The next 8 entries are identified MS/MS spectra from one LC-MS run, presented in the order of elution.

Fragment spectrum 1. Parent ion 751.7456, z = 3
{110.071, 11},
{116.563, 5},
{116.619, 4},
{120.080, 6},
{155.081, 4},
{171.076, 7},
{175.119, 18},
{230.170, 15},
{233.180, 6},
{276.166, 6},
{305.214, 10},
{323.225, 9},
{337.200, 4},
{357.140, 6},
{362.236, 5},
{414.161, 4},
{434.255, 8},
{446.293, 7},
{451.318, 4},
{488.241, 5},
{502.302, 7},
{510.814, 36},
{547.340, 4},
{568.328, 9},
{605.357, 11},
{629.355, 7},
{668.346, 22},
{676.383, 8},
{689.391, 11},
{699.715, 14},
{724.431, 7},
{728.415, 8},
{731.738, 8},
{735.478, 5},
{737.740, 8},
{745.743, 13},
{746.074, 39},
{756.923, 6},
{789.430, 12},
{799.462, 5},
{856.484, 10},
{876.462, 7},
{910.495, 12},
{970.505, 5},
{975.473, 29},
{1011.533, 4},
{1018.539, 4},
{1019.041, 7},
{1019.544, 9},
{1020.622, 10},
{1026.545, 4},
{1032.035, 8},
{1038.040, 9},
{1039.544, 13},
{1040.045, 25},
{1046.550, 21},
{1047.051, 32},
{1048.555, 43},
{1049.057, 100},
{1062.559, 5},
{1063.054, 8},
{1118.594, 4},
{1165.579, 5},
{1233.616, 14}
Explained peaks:
746.074  precursor-NH3+++
510.814  y5++
175.119  y1
1233.616  b8
745.743  precursor-H2O+++
789.430  y10++
910.495  y12++
689.391  y8++
1020.622  y5
305.214  tag ion
568.328  y6++
676.383  b3
434.255  b1
876.462  b5
502.302  y5-NH3++
446.293  y4++
735.478  y3
1118.594  b7
547.340  b2
Candidates, best first: {"(+304.21)-ELEAELEDERK(+304.21)QR": 0.99}
Formula: C83[13C]14H163N23[15N]4O33
Bonds covered: 9 of 12

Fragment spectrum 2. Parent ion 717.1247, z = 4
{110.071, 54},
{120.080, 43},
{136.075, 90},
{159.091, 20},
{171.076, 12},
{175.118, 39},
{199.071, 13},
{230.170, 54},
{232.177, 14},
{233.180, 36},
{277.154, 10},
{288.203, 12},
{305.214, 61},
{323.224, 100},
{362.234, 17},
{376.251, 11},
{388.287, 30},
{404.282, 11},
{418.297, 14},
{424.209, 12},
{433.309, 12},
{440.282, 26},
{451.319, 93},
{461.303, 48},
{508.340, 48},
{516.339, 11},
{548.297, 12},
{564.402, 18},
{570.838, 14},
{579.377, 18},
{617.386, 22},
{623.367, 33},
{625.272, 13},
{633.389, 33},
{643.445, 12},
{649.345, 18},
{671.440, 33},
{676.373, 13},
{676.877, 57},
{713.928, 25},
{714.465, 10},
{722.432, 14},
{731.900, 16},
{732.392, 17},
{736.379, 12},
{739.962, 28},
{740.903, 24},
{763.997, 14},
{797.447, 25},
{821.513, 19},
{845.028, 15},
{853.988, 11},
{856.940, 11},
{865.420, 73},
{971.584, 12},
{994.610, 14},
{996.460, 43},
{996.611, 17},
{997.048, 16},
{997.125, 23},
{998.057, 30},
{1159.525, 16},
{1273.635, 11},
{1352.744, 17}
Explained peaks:
136.075  imm(Y)
865.420  b6
305.214  tag ion
676.877  y9++
996.460  b7
175.118  y1
797.447  y11++
740.903  y10++
649.345  b4
732.392  y10-NH3++
1352.744  y9
362.234  b1
731.900  y10-H2O++
1159.525  b8
570.838  y7++
548.297  b3
736.379  b5
853.988  y12++
Candidates, best first: {"(+304.21)-GGETSEMYLIQPDSSVK(+304.21)PYR": 0.99}
Formula: C114[13C]14H203N27[15N]4O40S
Bonds covered: 12 of 19

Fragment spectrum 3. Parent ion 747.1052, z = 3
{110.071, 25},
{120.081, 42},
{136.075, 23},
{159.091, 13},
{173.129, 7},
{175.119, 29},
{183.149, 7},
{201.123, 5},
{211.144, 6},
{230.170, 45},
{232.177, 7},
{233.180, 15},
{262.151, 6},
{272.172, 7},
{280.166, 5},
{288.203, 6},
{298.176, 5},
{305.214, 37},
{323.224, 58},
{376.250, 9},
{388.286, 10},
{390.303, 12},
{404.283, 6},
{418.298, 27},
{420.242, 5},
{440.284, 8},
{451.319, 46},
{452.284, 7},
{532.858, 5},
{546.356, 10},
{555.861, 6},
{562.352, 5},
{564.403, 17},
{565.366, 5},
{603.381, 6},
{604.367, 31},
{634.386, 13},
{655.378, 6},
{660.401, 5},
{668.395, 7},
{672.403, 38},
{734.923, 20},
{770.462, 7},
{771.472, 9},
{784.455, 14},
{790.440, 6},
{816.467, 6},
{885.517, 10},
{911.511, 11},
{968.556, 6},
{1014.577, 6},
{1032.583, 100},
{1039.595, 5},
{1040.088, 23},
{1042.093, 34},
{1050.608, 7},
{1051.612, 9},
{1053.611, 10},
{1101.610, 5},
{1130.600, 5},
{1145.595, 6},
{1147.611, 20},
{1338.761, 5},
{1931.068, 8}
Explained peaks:
1032.583  y9
120.081  imm(F)
672.403  y6
305.214  tag ion
604.367  b6++
175.119  y1
418.298  b1
734.923  b8++
1147.611  y10
784.455  b9++
390.303  a1
911.511  y14++
546.356  b2
885.517  y8
771.472  y7
173.129  LS-CO internal
183.149  PL-CO internal
655.378  y6-NH3
603.381  b3
1014.577  y9-H2O
211.144  PL internal
262.151  y2
280.166  PLS-H2O internal
298.176  PLS internal
660.401  b4
201.123  LS internal
Candidates, best first: {"(+304.21)-LQGGK(+304.21)DFNVPLSISR": 0.99}
Formula: C88[13C]14H169N23[15N]4O28
Bonds covered: 11 of 14

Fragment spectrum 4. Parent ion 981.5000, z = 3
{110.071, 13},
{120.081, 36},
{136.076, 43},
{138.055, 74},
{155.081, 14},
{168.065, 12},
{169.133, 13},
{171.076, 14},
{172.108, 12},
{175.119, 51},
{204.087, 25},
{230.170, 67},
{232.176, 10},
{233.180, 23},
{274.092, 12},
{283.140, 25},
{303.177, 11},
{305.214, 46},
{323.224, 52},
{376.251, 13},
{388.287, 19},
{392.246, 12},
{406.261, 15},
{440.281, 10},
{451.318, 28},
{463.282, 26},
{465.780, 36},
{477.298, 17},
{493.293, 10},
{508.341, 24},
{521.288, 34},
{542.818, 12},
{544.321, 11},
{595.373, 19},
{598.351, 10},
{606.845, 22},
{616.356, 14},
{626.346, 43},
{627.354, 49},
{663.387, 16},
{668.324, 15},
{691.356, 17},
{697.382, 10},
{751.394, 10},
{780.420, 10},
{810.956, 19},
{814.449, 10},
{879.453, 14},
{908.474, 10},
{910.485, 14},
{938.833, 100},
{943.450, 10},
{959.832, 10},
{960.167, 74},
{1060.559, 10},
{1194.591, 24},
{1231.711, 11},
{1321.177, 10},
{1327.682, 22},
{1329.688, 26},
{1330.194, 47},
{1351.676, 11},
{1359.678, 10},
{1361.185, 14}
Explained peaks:
960.167  precursor-CH4SO+++
175.119  y1
627.354  y6-CH4SO
305.214  tag ion
120.081  imm(F)
521.288  b2
1194.591  b8-CH4SO
691.356  y6
406.261  b1
668.324  b3
879.453  b5-CH4SO
303.177  y2
1231.711  y9-CH4SO
544.321  y5
493.293  a2
751.394  b4-CH4SO
943.450  b5
Candidates, best first: {"(+304.21)-TDM(+15.99)FQTVDLFEGK(+304.21)DM(+15.99)AAVQR": 0.90}
Formula: C115[13C]14H206N28[15N]4O41S2
Bonds covered: 8 of 19

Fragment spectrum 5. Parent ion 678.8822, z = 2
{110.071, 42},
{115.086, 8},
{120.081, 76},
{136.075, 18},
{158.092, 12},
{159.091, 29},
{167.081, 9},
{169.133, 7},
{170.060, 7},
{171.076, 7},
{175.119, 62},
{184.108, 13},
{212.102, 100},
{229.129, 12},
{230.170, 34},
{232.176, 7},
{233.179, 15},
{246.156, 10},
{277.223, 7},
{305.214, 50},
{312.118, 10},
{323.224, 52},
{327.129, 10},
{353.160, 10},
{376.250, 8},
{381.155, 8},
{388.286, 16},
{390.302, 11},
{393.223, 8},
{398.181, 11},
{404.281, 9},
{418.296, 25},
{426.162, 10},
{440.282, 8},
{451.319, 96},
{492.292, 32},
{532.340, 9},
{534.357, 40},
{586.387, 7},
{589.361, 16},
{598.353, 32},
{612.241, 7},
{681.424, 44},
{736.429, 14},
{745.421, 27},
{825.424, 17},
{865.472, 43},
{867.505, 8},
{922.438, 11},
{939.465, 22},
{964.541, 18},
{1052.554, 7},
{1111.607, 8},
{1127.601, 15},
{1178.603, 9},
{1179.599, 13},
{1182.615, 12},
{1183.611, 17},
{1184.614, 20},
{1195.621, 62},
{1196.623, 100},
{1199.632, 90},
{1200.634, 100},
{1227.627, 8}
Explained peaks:
120.081  imm(F)
175.119  y1
305.214  tag ion
865.472  b5
492.292  y4
418.296  b1
939.465  y8
964.541  b6
825.424  y7
589.361  b3
736.429  b4
229.129  y2-NH3
158.092  y1-NH3
390.302  a1
922.438  y8-NH3
246.156  y2
532.340  b2
393.223  y3
1111.607  b7
Candidates, best first: {"(+304.21)-LNGFEVFAR": 0.99}
Formula: C57[13C]7H98N14[15N]2O16
Bonds covered: 8 of 8

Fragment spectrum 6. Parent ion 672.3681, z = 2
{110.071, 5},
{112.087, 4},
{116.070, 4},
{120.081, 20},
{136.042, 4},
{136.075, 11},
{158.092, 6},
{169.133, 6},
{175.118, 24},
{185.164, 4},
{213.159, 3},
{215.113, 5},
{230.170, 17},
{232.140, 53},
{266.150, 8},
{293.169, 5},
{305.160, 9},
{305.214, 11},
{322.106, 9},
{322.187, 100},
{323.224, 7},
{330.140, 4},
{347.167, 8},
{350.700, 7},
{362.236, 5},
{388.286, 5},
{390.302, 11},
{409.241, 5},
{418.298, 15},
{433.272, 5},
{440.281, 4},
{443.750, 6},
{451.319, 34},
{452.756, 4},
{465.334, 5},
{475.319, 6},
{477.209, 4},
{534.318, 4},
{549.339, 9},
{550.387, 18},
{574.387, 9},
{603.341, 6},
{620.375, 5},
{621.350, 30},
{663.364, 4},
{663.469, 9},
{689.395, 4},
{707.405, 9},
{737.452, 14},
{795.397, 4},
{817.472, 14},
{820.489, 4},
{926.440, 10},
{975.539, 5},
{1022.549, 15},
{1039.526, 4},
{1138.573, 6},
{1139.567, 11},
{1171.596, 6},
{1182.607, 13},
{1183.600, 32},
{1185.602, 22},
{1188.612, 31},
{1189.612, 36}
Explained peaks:
322.187  y2
175.118  y1
120.081  imm(F)
1022.549  b7
418.298  b1
305.214  tag ion
390.302  a1
926.440  y8
305.160  y2-NH3
707.405  b4
549.339  b2
158.092  y1-NH3
620.375  b3
112.087  imm(R-NH3)
820.489  b5
689.395  b4-H2O
795.397  y7
663.364  precursor-H2O++
Candidates, best first: {"(+304.21)-LMASLSDFR": 0.99}
Formula: C53[13C]7H99N13[15N]2O17S
Bonds covered: 7 of 8

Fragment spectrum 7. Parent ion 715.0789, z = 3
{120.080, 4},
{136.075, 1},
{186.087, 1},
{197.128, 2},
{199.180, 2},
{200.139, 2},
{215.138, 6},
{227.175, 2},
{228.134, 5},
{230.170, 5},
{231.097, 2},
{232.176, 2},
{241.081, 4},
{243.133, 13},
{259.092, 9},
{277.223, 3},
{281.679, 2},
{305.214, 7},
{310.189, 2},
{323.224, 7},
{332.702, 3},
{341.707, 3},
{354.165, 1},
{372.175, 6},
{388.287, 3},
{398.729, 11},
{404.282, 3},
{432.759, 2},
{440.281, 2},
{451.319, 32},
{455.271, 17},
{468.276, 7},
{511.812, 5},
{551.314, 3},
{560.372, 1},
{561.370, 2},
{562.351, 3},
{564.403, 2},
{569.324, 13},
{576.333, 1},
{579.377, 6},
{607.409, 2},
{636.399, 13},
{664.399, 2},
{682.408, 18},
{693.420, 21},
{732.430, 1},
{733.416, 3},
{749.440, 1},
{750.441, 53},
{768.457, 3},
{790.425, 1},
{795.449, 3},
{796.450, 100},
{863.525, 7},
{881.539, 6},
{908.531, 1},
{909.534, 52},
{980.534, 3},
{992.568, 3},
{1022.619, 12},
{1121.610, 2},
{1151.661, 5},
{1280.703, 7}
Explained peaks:
796.450  b4
750.441  y5
909.534  b5
451.319  y1
693.420  y4
682.408  b3
243.133  LE internal
636.399  y3
569.324  b2
1022.619  b6
259.092  EE internal
863.525  y6
468.276  b1
1280.703  b8
305.214  tag ion
215.138  TL internal
579.377  y2
881.539  a5
372.175  LEE internal
1151.661  b7
228.134  LN internal
241.081  EE-H2O internal
733.416  y5-NH3
562.351  y2-NH3
768.457  a4
551.314  b2-H2O
992.568  y7
197.128  TL-H2O internal
1121.610  y8
227.175  IL internal
200.139  LN-CO internal
440.281  a1
281.679  y2-NH3++
310.189  y3-NH3++
561.370  y2-H2O
231.097  EE-CO internal
664.399  b3-H2O
199.180  IL-CO internal
136.075  imm(Y)
354.165  LEE-H2O internal
186.087  GQ internal
Candidates, best first: {"(+304.21)-YTLNILEEIGGGQK(+304.21)": 0.99}
Formula: C84[13C]14H161N19[15N]4O29
Bonds covered: 13 of 13

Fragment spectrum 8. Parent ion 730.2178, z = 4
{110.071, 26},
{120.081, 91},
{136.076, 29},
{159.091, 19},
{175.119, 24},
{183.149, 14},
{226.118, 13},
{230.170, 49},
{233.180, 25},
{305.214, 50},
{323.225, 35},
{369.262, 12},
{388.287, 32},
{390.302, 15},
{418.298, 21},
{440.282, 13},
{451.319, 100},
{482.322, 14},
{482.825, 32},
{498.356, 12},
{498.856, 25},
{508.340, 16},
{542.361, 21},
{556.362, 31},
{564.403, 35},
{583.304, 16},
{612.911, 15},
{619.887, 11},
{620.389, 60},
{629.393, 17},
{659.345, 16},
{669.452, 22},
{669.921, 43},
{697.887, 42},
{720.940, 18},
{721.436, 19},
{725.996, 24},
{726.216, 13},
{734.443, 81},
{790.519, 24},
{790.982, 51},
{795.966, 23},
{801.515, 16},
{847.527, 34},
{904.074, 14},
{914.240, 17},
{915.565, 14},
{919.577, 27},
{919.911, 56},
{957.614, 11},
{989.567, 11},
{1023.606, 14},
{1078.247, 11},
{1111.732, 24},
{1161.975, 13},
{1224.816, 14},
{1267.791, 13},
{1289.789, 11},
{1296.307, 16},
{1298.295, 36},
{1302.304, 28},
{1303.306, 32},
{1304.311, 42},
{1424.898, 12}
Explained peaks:
451.319  y1
120.081  imm(F)
734.443  b7++
620.389  b5++
790.982  b8++
305.214  tag ion
669.921  b6++
564.403  y2
847.527  b9++
482.825  b3++
556.362  b4++
498.856  y3++
725.996  y7++
790.519  y8++
669.452  y6++
612.911  y5++
1224.816  y5
904.074  b10++
369.262  b1++
Candidates, best first: {"(+304.21)-K(+304.21)LNFQVELLLDK(+304.21)LK(+304.21)": 0.99}
Formula: C112[13C]28H237N23[15N]8O33
Bonds covered: 12 of 13

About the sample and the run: The sample was taken from Homo sapiens. Proteins were cut into peptides with trypsin. Instrument used: Orbitrap Exploris 480. Fragmentation used: HCD.